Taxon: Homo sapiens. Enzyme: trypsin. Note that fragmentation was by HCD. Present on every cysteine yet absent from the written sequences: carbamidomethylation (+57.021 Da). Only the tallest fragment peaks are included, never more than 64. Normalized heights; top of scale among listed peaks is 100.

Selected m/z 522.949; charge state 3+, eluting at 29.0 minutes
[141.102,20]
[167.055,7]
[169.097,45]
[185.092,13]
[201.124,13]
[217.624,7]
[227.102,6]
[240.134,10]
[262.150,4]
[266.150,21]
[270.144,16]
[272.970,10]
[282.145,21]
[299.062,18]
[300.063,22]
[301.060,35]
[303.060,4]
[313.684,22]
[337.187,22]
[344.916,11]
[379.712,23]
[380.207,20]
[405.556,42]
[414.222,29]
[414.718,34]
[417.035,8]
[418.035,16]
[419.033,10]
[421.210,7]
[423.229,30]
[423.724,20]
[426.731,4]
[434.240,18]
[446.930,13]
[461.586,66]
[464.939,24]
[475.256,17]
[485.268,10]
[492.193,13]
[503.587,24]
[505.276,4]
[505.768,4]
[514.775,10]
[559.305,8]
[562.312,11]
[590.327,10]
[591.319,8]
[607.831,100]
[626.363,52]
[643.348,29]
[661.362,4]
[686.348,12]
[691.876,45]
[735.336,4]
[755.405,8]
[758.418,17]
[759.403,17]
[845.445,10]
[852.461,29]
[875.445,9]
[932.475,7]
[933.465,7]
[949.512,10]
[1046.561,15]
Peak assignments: 626.363 is y5+ | 313.684 is y5++ | 755.405 is y6+ +E | 852.461 is y7+ +P | 426.731 is y7++ | 949.512 is y8+ +P | 475.256 is y8++ | 1046.561 is y9+ +P | 559.305 is y10++ +A | 607.831 is y11++ +P | 643.348 is y12++ +A | 691.876 is y13++ +P | 461.586 is y13+++ | 485.268 is y14+++ +A | 185.092 is b2+ +(+42.01)-AA | 282.145 is b3+ +P | 240.134 is int. APA | 266.150 is int. PAP | 337.187 is int. APAP | 421.210 is int. PPPE | 434.240 is int. PAPAP
Candidate: (+42.01)-AAPAPAPPPEPERPK
ID confidence: 99%
Modifications: acetylation on the N-terminus
Chemical formula: C71H111N19O21
Cleavages seen: 10 of 14
Source protein: Myosin light chain 3 (MYL3, P08590)
Residues: 19-33
Stretches of unproven order: P11-K15